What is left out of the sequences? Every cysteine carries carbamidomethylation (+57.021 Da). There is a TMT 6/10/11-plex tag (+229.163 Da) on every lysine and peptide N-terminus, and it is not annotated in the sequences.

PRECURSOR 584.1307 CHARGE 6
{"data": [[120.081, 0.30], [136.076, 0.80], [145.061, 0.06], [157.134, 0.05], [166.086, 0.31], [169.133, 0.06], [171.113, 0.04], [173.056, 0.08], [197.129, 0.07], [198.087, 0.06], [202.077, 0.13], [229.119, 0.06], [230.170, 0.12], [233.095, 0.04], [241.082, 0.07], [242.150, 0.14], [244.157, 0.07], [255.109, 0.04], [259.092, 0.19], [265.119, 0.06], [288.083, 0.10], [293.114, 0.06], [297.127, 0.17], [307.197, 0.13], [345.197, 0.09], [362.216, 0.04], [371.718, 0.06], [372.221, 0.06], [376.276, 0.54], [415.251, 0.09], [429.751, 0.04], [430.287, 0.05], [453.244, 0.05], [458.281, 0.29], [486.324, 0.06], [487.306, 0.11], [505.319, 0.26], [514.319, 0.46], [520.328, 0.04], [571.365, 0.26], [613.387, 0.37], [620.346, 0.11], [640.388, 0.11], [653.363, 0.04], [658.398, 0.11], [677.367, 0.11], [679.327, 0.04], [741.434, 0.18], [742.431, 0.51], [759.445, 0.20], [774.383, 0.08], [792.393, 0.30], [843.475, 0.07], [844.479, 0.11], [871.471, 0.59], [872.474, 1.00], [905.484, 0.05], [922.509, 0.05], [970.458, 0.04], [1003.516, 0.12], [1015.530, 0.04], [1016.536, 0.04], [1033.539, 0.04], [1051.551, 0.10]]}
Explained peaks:
m/z 376.276: y1
m/z 505.319: y2
m/z 620.346: y3
m/z 677.367: y4
m/z 345.197: b1
m/z 458.281: b2
m/z 571.365: b3
m/z 658.398: b4
m/z 759.445: b5
m/z 922.509: b6
m/z 1051.551: b7
m/z 487.306: y2-H2O
m/z 244.157: y2-H2O^2
m/z 774.383: y5-NH3
m/z 1015.530: y8-NH3
m/z 640.388: b4-H2O
m/z 741.434: b5-H2O
m/z 1033.539: b7-H2O
m/z 430.287: a2
m/z 242.150: internal ALG
m/z 288.083: internal DGD
m/z 136.076: Y immonium
m/z 230.170: intact tag
m/z 1016.536: y8-NH3 iso1
Call: DLLSTYEYDGDNSPVIQGSALGALNGDEK (confidence 0.90)
Chemical formula: C146[13C]8H241N35[15N]2O55
Mass error: -0.1 ppm
Intensity explained: 39%
Protein: Elongation factor Tu (tuf, A0A0N0ZV85)
Location: 156-184
Observed mass: 3498.741 Da
Order taken from the database: Y8-N25

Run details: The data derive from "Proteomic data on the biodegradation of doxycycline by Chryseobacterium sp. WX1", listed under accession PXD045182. Organism of origin: Chryseobacterium sp. P567. Experimental condition: strain: WX1; material: cells; time: 24 h; medium: doxycycline degradation medium. The proteins underwent trypsin digestion. The instrument was Orbitrap Exploris 480, and the fragmentation method was HCD.